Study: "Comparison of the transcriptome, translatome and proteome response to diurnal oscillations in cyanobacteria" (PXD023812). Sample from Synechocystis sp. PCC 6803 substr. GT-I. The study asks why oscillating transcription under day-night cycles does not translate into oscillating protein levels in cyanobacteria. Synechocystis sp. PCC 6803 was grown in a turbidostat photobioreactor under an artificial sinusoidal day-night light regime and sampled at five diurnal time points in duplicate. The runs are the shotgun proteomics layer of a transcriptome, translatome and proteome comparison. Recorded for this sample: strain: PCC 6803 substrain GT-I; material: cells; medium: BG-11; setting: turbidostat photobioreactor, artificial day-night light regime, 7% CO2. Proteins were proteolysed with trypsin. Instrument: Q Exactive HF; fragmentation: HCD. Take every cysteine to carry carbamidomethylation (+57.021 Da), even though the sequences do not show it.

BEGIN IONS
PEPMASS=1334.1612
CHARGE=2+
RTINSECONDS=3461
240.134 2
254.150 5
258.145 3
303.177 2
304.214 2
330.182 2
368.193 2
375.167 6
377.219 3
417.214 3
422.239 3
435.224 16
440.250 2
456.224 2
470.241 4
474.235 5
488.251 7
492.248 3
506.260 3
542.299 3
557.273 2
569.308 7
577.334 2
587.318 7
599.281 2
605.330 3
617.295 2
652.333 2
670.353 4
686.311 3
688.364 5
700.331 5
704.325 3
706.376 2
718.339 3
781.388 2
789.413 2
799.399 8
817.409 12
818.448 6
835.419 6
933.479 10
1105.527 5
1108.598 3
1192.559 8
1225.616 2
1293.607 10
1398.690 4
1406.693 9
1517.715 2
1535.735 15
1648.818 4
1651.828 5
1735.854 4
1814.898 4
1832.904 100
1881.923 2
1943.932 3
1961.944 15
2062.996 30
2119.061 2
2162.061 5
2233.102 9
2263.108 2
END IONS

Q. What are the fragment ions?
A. y4 at 435.224 | y7 +RIN at 818.448 | y8 +D at 933.479 | y10 +GD at 1105.527 | y11 +S at 1192.559 | y12 +T at 1293.607 | y13 +L at 1406.693 | y14 +E at 1535.735 | y15 +I at 1648.818 | y16 +S at 1735.854 | y17 +P at 1832.904 | y18 +E at 1961.944 | y19 +T at 2062.996 | y20 +V at 2162.061 | y21 +T at 2263.108 | b3 +LGS at 258.145 | b5 +FT at 506.260 | b6 +V at 605.330 | b7 +T at 706.376 | b8 +E at 835.419 | b20 at 2119.061 | b21 +N at 2233.102 | y4-18 at 417.214 | y14-18 at 1517.715 | y17-18 at 1814.898 | y18-18 at 1943.932 | b3-18 at 240.134 | b5-18 at 488.251 | b6-18 at 587.318 | b7-18 at 688.364 | b8-18 at 817.409 | a6 at 577.334 | internal PGV at 254.150 | internal NPGV at 368.193

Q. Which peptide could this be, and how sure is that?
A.
* LGSFTVTEPSIELTSGDDRINPGVY	99%